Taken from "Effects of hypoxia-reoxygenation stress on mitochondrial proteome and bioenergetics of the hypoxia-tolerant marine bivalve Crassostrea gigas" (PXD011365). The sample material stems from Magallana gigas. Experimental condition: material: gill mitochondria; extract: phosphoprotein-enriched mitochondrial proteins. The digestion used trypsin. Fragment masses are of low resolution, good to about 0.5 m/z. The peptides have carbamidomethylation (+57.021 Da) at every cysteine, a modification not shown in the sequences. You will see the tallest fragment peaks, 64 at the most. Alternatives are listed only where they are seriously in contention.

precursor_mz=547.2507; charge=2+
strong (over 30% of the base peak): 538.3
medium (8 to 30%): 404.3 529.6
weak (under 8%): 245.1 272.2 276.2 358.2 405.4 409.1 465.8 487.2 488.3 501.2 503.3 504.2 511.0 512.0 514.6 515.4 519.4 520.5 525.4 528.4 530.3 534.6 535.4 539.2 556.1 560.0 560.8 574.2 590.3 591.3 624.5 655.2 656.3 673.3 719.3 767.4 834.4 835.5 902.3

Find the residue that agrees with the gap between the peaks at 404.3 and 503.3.
Delta = 99.0; match: valine (V) (residue mass 99.1).

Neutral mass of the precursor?
Evaluating 2 × (m/z − 1.00728) gives 1092.487 Da.

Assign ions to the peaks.
y(2) = 276.2; y(3) = 404.3; y(3) isotope = 405.4; b(4)-NH3 = 487.2; b(4)-NH3 isotope = 488.3; y(4) = 503.3; prec-H2O 2+ = 538.3; y(5) = 590.3; y(7) = 834.4; y(7) isotope = 835.5

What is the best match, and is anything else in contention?
  QMDESVQTR	confident

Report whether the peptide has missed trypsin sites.
No site was missed.